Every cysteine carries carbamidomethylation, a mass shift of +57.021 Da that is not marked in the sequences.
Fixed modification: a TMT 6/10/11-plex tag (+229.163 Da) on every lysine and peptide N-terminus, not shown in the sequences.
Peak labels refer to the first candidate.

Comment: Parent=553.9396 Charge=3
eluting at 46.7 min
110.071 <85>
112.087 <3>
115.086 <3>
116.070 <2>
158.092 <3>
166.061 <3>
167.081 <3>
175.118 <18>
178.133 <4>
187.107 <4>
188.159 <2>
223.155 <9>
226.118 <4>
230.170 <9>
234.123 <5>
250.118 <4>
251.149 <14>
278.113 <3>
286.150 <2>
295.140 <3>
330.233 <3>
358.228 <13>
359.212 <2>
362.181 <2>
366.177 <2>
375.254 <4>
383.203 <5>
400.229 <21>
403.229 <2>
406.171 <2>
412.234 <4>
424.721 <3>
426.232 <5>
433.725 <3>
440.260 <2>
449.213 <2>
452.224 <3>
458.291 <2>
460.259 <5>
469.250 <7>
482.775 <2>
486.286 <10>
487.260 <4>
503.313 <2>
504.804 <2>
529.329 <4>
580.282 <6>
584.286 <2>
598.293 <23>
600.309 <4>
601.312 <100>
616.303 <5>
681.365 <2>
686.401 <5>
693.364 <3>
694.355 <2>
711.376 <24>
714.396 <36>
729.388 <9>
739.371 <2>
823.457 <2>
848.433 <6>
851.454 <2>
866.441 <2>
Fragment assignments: 175.12 is y(1); 400.23 is y(3); 358.23 is b(1); 486.29 is b(2); 601.31 is b(3); 714.40 is b(4); 851.45 is b(5); 426.23 is b(5)++; 482.78 is b(6)++; 158.09 is y(1)-NH3; 286.15 is y(2)-NH3; 383.20 is y(3)-NH3; 469.25 is y(4)-H3PO4; 598.29 is y(5)-H3PO4; 711.38 is y(6)-H3PO4; 848.43 is y(7)-H3PO4; 424.72 is y(7)-H3PO4++; 584.29 is b(3)-NH3; 694.36 is b(10)-H3PO4++; 330.23 is a(1); 458.29 is a(2); 686.40 is a(4); 823.46 is a(5); 223.16 is int(LH-CO); 226.12 is int(PQ); 251.15 is int(LH); 366.18 is int(DLH); 110.07 is immonium H; 112.09 is immonium R-NH3; 230.17 is cleaved tag
Candidates:
- QQDLHLES(ph)PQR - high
Chemical formula: C64[13C]4H112N20[15N]O25P
Precursor mass error: -0.6 ppm
Share of listed intensity explained: 79%
Protein: Coiled-coil domain-containing protein 86 (CCDC86, Q9H6F5)
Precursor neutral mass: 1658.797 Da
Residues the ladder does not order: E7-S8, P9-Q10

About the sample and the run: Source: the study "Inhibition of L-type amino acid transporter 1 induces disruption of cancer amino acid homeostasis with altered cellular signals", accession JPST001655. The sample originates from Homo sapiens. Experimental condition: material: biliary tract cancer cells; strain: KKU-100; time: 30 min; extract: Fe(III)-IMAC phosphopeptide enrichment. Proteolytic enzyme: trypsin. Mass spectrometer: Q Exactive.